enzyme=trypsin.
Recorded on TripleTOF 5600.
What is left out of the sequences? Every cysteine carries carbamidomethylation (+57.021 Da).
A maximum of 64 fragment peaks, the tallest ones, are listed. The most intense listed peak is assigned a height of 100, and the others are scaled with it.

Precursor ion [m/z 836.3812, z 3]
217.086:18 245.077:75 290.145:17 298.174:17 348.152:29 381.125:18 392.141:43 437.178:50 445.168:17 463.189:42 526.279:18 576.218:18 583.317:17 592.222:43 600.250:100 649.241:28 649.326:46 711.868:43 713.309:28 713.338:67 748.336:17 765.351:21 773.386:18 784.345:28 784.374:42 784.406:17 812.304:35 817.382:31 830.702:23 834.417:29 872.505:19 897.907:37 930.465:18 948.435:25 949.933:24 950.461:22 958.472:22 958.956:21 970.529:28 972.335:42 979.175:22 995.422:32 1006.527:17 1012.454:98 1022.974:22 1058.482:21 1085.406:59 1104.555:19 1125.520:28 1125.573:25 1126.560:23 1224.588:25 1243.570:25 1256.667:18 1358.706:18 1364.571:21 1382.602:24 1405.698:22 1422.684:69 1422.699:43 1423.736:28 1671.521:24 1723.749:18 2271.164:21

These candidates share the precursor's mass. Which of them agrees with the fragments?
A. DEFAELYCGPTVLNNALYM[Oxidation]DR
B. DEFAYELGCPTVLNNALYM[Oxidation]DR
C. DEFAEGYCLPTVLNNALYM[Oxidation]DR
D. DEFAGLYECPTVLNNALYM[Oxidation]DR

DEFAEGYCLPTVLNNALYM[Oxidation]DR, labeled C. b and y ions with a match: 20 for A, 18 for B, 23 for C and 18 for D.

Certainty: 0.99
Matched peaks: 290.15 is y(2), 437.18 is y(3), 600.25 is y(4), 713.34 is y(5), 784.37 is y(6), 1012.45 is y(8), 1125.52 is y(9), 1224.59 is y(10), 1422.70 is y(12), 711.87 is y(12)(2+), 958.47 is y(16)(2+), 1022.97 is y(17)(2+), 1058.48 is y(18)(2+), 245.08 is b(2), 392.14 is b(3), 463.19 is b(4), 592.22 is b(5), 649.24 is b(6), 812.30 is b(7), 972.34 is b(8), 1085.41 is b(9), 1382.60 is b(12), 1723.75 is b(15), 649.33 is y(5)-64, 995.42 is y(8)-17, 1358.71 is y(12)-64, 1405.70 is y(12)-17, 949.93 is y(16)-17(2+), 445.17 is b(4)-18, 1364.57 is b(12)-18, 217.09 is a(2), 830.70 is parent-17(3+), 298.17 is internal-PTV, 348.15 is internal-EFA